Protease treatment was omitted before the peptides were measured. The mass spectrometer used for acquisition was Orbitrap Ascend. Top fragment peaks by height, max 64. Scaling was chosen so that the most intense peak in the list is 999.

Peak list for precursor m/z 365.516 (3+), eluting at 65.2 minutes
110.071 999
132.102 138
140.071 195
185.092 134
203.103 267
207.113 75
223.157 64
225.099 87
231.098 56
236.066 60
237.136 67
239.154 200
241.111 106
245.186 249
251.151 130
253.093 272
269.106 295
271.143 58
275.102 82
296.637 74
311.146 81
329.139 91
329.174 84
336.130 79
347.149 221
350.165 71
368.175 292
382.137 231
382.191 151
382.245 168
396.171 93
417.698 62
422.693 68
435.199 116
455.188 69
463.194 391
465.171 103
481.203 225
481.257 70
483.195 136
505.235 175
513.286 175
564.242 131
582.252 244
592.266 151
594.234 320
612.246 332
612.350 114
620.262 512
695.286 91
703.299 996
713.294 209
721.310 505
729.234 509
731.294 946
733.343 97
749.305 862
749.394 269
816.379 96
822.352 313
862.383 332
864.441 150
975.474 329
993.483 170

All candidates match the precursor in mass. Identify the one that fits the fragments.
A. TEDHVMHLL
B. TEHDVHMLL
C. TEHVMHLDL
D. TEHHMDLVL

The answer is A. A count of matched b and y ions gives 10 for A, 8 for B, 4 for C and 4 for D.

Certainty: high, 99%
Explained peaks:
  132.102 y1
  245.186 y2
  382.245 y3
  513.286 y4
  612.350 y5
  864.441 y7
  993.483 y8
  231.098 b2
  582.252 b5
  713.294 b6
  975.474 y8-H2O
  465.171 b4-H2O
  564.242 b5-H2O
  695.286 b6-H2O
  203.103 a2
  368.175 int. HVM
  382.137 int. EDH
  382.191 int. MHL
  481.203 int. EDHV
  481.257 int. VMHL
  505.235 int. HVMH
  110.071 imm. H